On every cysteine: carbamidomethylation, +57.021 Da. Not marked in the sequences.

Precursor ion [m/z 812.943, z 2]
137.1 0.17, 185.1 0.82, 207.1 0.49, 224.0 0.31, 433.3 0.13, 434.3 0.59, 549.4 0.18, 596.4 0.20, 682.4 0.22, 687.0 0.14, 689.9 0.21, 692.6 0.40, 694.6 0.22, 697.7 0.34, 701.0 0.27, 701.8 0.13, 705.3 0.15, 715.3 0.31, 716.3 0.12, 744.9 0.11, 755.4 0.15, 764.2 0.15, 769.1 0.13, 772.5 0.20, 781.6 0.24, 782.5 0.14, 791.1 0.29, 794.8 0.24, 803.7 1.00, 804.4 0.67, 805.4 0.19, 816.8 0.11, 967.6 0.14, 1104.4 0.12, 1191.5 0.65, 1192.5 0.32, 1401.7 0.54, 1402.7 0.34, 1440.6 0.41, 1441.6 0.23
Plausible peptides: {"GR[+10.0083]PISHSTTEDLK[+8.0142]R[+10.0083]": 0.99}
PTMs: a heavy SILAC label on R2, a heavy SILAC label on K13 and a heavy SILAC label on R14
Cleavages seen: 6 of 13
Species: Homo sapiens
Precursor neutral mass: 1623.871 Da
Peak assignments: parent-H2O^2 803.7; y1 185.1; y10 or b11 1191.5; y3 434.3; y12 1401.7; b2-NH3 207.1; b13 1440.6; y12+i 1402.7; b2 224.0; b13+i 1441.6; y10^2 or b11^2 596.4; y4 549.4; y8 967.6; y9 1104.4

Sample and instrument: Sample from Homo sapiens. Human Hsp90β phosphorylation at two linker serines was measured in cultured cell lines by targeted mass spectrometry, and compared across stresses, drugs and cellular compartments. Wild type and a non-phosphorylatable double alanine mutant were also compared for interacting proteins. Source instrument: Orbitrap Fusion. Fragment tolerance: 0.5 m/z.